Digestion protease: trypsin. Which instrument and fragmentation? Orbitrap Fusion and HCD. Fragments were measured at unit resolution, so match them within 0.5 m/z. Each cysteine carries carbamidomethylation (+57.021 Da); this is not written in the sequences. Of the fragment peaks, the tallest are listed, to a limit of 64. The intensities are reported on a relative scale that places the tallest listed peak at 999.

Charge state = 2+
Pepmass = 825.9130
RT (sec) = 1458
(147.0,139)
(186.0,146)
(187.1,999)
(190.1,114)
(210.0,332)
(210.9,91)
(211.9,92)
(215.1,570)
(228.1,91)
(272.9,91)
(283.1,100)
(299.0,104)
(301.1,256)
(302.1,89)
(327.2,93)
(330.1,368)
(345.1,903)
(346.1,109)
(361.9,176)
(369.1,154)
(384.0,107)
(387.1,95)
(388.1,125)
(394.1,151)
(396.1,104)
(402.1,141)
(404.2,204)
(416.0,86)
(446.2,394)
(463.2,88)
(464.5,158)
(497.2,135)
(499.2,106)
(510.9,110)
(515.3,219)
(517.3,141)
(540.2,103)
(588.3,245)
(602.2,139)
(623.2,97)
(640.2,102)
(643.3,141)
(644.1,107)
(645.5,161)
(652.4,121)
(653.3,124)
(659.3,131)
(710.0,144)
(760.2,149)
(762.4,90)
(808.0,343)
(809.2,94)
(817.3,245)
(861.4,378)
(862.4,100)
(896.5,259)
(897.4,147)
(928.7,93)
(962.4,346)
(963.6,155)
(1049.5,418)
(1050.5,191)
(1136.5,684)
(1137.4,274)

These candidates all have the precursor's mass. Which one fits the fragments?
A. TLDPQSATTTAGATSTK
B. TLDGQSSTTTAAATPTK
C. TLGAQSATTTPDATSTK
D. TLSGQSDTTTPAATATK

B: TLDGQSSTTTAAATPTK. Matched b and y ions per candidate: 4 for A, 16 for B, 2 for C and 7 for D.

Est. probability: 99%
Marked peaks: 147.0 y1 | 187.1 a2 | 215.1 b2 | 327.2 y3-H2O | 330.1 b3 | 345.1 y3 | 369.1 b4-H2O | 387.1 b4 | 446.2 y4 | 497.2 b5-H2O | 499.2 y5-H2O | 515.3 b5 | 517.3 y5 | 588.3 y6 | 602.2 b6 | 659.3 y7 | 760.2 y8 | 861.4 y9 | 862.4 y9 13C | 962.4 y10 | 963.6 y10 13C | 1049.5 y11 | 1050.5 y11 13C | 1136.5 y12 | 1137.4 y12 13C